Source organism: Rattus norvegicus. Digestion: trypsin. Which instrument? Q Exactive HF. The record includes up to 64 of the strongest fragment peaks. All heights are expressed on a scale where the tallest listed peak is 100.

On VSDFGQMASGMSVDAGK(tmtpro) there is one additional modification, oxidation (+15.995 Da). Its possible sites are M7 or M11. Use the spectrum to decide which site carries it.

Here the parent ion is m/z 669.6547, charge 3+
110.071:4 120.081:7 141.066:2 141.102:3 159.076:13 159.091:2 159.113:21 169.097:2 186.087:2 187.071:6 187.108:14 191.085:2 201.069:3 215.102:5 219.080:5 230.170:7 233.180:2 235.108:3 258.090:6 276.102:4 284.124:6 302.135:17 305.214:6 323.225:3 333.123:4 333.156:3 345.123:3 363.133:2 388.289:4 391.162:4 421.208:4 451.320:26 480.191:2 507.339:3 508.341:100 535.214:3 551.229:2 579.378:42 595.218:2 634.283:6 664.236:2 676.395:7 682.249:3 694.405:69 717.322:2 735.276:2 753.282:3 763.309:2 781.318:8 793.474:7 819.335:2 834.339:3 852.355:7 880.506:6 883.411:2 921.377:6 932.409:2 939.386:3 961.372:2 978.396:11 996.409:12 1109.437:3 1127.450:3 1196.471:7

The modification is located at M7, i.e. VSDFGQM(ox)ASGMSVDAGK(tmtpro). b7 at 781.318, b8 at 852.355 and b10 at 996.409 can be matched with the modification on M7, but not with it on M11.

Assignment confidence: very high
Interpreted peaks:
imm F 120.081
internal-AS-H2O 141.066
internal-AS 159.076
a2 159.113
b2-H2O 169.097
internal-GQ 186.087
internal-DA 187.071
b2 187.108
internal-M(ox)A-CO 191.085
internal-VD 215.102
internal-M(ox)A 219.080
internal-QM(ox) 276.102
b3-H2O 284.124
b3 302.135
cleaved tag 305.214
internal-GQM(ox) 333.123
internal-FGQ 333.156
internal-M(ox)ASG 363.133
y1 451.320
internal-FGQM(ox) 480.191
y2 508.341
y3 579.378
b6 634.283
y4-H2O 676.395
y4 694.405
b7-CH4SO 717.322
b7-H2O 763.309
b7 781.318
y5 793.474
b8-H2O 834.339
b8 852.355
y6 880.506
b9-H2O 921.377
b10-CH4SO 932.409
b9 939.386
b10-H2O 978.396
b10 996.409
b11-H2O 1109.437
b11 1127.450
b12-H2O 1196.471